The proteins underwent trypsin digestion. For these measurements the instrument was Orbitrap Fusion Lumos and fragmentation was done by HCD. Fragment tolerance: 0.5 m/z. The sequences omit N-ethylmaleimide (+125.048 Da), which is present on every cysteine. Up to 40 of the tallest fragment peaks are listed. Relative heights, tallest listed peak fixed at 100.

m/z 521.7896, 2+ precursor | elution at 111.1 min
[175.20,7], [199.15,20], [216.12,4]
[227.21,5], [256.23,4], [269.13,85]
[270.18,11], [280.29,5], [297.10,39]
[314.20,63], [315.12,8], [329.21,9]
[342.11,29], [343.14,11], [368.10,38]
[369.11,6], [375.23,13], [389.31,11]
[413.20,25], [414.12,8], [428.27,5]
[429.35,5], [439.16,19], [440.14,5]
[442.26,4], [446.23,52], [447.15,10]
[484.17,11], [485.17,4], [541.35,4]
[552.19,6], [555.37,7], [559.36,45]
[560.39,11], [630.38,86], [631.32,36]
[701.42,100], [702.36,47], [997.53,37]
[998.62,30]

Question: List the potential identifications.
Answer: CLAALASLR
Conf.: near certain
Next best: none

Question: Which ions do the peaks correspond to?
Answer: 175.20 [y1]; 280.29 [y5^2]; 314.20 [a2]; 342.11 [b2]; 375.23 [y3]; 413.20 [b3]; 414.12 [b3 13C]; 428.27 [y4-H2O]; 446.23 [y4]; 447.15 [y4 13C]; 484.17 [b4]; 485.17 [b4 13C]; 541.35 [y5-H2O]; 559.36 [y5]; 560.39 [y5 13C]; 630.38 [y6]; 631.32 [y6 13C]; 701.42 [y7]; 702.36 [y7 13C]

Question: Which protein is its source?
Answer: Interleukin enhancer-binding factor 3 (ILF3, Q12906, Homo sapiens), residues 203 to 211; it is shared, with other genes numbering 1.

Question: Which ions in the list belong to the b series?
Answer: b2, b3 and b4.

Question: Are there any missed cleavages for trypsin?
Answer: Zero missed sites.

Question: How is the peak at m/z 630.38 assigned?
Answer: m/z 630.38 represents y6, namely the last 6 residues (ALASLR), charge 1+.